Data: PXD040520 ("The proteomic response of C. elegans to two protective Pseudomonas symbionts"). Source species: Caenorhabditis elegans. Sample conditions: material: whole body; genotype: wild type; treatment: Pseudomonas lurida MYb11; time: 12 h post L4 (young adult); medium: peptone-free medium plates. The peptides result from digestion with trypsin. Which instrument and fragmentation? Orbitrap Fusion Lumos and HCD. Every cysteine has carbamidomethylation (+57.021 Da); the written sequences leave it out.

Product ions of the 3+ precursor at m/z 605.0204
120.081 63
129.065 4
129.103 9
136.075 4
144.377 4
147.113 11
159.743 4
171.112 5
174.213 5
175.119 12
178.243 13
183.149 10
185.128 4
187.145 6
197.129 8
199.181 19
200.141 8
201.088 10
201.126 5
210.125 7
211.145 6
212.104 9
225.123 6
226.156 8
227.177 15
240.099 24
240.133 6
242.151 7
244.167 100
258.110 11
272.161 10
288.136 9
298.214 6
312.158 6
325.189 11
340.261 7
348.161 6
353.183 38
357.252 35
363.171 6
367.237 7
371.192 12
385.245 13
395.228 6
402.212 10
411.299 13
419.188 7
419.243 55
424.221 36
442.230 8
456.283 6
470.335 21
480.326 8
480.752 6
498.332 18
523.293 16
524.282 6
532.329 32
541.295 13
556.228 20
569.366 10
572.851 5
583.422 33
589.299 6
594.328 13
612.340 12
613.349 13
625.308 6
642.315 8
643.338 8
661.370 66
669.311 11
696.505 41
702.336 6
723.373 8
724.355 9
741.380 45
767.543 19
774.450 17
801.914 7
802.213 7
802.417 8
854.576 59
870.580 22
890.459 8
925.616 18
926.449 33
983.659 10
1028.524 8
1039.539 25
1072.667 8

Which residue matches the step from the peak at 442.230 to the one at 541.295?
The difference is 99.065, which corresponds to valine (V), residue mass 99.068.

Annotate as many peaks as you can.
147.11 (y1 +K) | 244.17 (y2 +P) | 357.25 (y3 +I) | 470.34 (y4 +I) | 583.42 (y5 +L) | 696.51 (y6 +L) | 767.54 (y7 +A) | 854.58 (y8 +S) | 925.62 (y9 +A) | 1072.67 (y10 +F) | 258.11 (b2 +EQ) | 371.19 (b3 +L) | 442.23 (b4 +A) | 541.30 (b5 +V) | 612.34 (b6 +A) | 741.38 (b7 +E) | 129.10 (y1-H2O) | 226.16 (y2-H2O) | 240.10 (b2-H2O) | 353.18 (b3-H2O) | 424.22 (b4-H2O) | 523.29 (b5-H2O) | 594.33 (b6-H2O) | 723.37 (b7-H2O) | 724.36 (b7-NH3) | 1028.52 (b10-H2O) | 171.11 (int AV) | 183.15 (int IP-CO) | 185.13 (int LA) | 199.18 (int LL-CO) | 201.09 (int AE) | 211.15 (int IP) | 227.18 (int LL) | 242.15 (int QL) | 272.16 (int SAL) | 298.21 (int ALL) | 340.26 (int LLI) | 385.25 (int SALL) | 411.30 (int ALLI) | 120.08 (imm. F)

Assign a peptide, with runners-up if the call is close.
EQLAVAEFASALLIIPK
Reliability: very high
Runners-up: none

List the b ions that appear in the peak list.
b2, b3, b4, b5, b6 and b7.

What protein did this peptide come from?
T-complex protein 1 subunit alpha (cct-1, P41988), residues 437 to 453.

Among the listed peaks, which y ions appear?
y1, y2, y3, y4, y5, y6, y7, y8, y9 and y10.

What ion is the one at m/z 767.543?
The ion at m/z 767.543 is y7, corresponding to the last 7 residues (ALLIIPK), charge 1+.